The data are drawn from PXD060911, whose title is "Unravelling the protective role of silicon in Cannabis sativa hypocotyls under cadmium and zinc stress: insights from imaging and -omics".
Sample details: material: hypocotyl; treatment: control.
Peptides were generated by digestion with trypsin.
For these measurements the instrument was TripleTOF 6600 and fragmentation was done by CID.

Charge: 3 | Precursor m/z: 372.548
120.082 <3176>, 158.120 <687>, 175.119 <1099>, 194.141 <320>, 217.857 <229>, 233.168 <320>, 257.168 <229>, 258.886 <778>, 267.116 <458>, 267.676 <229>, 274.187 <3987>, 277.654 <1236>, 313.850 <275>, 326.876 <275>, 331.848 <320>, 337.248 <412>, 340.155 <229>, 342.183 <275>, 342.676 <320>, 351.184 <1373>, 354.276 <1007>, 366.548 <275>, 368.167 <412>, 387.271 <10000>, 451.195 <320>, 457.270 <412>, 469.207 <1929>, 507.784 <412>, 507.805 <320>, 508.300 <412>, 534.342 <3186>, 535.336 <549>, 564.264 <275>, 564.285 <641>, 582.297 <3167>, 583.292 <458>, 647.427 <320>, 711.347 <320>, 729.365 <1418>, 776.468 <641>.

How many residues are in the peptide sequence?
9 amino acid residues.

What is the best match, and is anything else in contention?
TTHELFLVR
Reliability: 0.99
Lower-ranked matches: n/a

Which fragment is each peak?
| m/z | ion |
|---|---|
| 175.119 | y1 +R |
| 274.187 | y2 +V |
| 387.271 | y3 +L |
| 194.141 | y3^2 |
| 534.342 | y4 +F |
| 267.676 | y4^2 |
| 647.427 | y5 +L |
| 776.468 | y6 +E |
| 457.270 | y7^2 +H |
| 507.784 | y8^2 +T |
| 340.155 | b3 +TTH |
| 469.207 | b4 +E |
| 582.297 | b5 +L |
| 729.365 | b6 +F |
| 257.168 | y2-NH3 |
| 451.195 | b4-H2O |
| 564.285 | b5-H2O |
| 711.347 | b6-H2O |
| 366.548 | precursor-H2O^3 |
| 120.082 | immonium F |
| 535.336 | y4 isotope |
| 583.292 | b5 isotope |

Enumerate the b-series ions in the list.
b3, b4, b5 and b6.

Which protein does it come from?
Annexin (F8388_020175, A0A7J6HZ01), residues 114 to 122.

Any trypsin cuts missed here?
Missed sites: 0.

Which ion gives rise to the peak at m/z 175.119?
m/z 175.119 is identified as y1, representing the last residue (R), charge 1+.